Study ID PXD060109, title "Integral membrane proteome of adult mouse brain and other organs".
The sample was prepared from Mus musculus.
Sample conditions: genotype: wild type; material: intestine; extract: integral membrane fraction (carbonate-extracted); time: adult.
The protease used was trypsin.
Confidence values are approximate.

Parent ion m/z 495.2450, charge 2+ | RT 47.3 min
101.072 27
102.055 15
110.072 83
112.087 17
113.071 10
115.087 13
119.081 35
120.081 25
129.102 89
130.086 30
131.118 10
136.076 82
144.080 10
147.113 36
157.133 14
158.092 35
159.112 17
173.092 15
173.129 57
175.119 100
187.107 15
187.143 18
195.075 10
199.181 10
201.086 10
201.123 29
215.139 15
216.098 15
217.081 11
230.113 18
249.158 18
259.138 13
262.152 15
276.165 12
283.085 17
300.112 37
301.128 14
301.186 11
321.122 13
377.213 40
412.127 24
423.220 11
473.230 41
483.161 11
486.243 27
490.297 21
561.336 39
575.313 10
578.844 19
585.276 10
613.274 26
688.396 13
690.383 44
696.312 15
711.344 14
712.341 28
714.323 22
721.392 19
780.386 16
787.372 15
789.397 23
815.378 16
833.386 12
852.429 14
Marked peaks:
- y(1) +R, 175.119
- y(2) +T, 276.165
- y(3) +T, 377.213
- y(4) +L, 490.297
- y(5) +A, 561.336
- y(6) +E, 690.383
- b(2) +C(pyrocam)R, 300.112
- b(5) +EAL, 613.274
- b(6) +T, 714.323
- b(7) +T, 815.378
- y(1)-NH3, 158.092
- y(2)-NH3, 259.138
- b(2)-NH3, 283.085
- b(3)-NH3, 412.127
- b(4)-NH3, 483.161
- b(6)-H2O, 696.312
- a(5), 585.276
- a(7), 787.372
- parent-H2O++, 486.243
- Imm-E, 102.055
- Imm-R-NH3, 112.087
Match: C(pyrocam)REALTTR
Est. probability: 0.75
Observed mass: 988.475 Da